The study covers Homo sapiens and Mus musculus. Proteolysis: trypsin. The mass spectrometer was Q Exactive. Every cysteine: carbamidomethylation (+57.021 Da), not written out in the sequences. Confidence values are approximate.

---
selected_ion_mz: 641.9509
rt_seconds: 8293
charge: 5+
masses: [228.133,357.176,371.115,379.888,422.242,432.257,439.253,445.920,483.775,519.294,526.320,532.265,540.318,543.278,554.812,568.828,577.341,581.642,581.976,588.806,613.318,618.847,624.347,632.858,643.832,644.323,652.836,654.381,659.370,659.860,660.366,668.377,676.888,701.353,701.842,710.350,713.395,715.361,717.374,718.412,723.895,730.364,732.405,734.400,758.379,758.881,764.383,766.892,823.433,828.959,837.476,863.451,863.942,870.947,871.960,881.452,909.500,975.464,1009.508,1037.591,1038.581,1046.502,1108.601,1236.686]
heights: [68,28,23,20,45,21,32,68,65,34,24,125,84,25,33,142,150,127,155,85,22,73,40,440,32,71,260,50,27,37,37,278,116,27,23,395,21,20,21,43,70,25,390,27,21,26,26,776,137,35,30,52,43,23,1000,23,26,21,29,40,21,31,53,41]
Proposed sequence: NIKVGRPSNIGQAQPIIDQLAEEARAFNR
Probability correct: 0.99
Modifications: none
Chemical formula: C138H229N45O43
Theoretical neutral mass: 3204.7116 Da
Precursor error: +2.0 ppm
Intensity explained: 83%
Bonds covered: 15 of 28
Residues the ladder does not order: N1-I2, K3-N9, A21-E22, A24-R29
Fragment matches: b2 = 228.133, internal-IDQ = 357.176, b12+++ = 422.242, internal-PIID = 439.253, b13+++ = 445.920, b9++ = 483.775, y9++ = 532.265, b10++ = 540.318, b11++ = 568.828, y15+++ = 581.642, y15+++ M+1 = 581.976, y10++ = 588.806, b12-NH3++ = 624.347, b12++ = 632.858, y11-H2O++ = 643.832, y11-NH3++ = 644.323, y11++ = 652.836, b13-H2O++ = 659.370, b13-NH3++ = 659.860, b13-NH3++ M+1 = 660.366, b13++ = 668.377, y12-NH3++ = 701.842, y12++ = 710.350, y6-NH3 = 717.374, b14-NH3++ = 723.895, b14++ = 732.405, y6 = 734.400, y13-NH3++ = 758.379, y13-NH3++ M+1 = 758.881, y13++ = 766.892, y14++ = 823.433, b16-NH3++ = 828.959, b16++ = 837.476, y7 = 863.451, y15++ = 871.960, y8-NH3 = 975.464, y9-NH3 = 1046.502